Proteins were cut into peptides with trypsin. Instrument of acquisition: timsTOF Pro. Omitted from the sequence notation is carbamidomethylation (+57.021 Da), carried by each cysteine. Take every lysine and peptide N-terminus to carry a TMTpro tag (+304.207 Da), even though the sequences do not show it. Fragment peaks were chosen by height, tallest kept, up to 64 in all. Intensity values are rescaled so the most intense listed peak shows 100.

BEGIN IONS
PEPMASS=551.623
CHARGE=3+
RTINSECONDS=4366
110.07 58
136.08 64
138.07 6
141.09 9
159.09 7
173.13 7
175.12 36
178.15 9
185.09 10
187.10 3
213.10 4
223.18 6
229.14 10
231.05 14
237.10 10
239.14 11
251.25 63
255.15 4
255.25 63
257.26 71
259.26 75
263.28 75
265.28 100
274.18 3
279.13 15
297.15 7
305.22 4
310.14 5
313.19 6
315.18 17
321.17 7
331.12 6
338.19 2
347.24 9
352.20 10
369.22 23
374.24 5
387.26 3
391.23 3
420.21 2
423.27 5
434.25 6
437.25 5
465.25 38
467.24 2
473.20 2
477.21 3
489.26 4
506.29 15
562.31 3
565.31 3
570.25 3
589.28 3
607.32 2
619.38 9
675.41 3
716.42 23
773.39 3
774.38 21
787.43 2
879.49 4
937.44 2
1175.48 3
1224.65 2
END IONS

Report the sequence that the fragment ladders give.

The precursor's neutral mass is 1651.847 Da, given m/z 551.623 and charge 3+.

Reading from the C-terminal end, the y series starts at water plus a proton (19.018):
y1 175.12: +156.10 = R
y3 369.22: +194.10 = a gap (could be G + H, or P + P, in either order)
y4 506.29: +137.07 = H
y6 716.42: +210.13 = a gap (could be L/I + P, in either order)
y7 879.49: +163.07 = Y
Last y -> MH+ (whole peptide): 773.36 = a gap of unknown composition

Reading the b ions from the N-terminus, with a proton (1.007) as the start:
b1 465.25: +464.24 = C(+57.02) with the terminal +304.21
b2 562.31: +97.06 = P
b4 774.38: +212.07 = a gap (could be D + P, in either order)
b5 937.44: +163.06 = Y

Result: CP(212.07 Da)Y(210.13 Da)H(194.10 Da)R, incomplete where a mass is shown.

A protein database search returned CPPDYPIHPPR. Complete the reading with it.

212.07 Da is PD, whose residues add up to 212.080.
210.13 Da is PI, whose residues add up to 210.137.
194.10 Da is PP, whose residues add up to 194.106.
Calculated mass 1651.847 Da; observed 1651.847 Da.

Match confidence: 0.99
Fragment matches: 110.07 is imm. H; 136.08 is imm. Y; 175.12 is y1; 255.15 is y2-17; 305.22 is whole tag; 352.20 is y3-17; 369.22 is y3; 437.25 is a1; 465.25 is b1; 489.26 is y4-17; 506.29 is y4; 562.31 is b2; 716.42 is y6; 774.38 is b4; 879.49 is y7; 937.44 is b5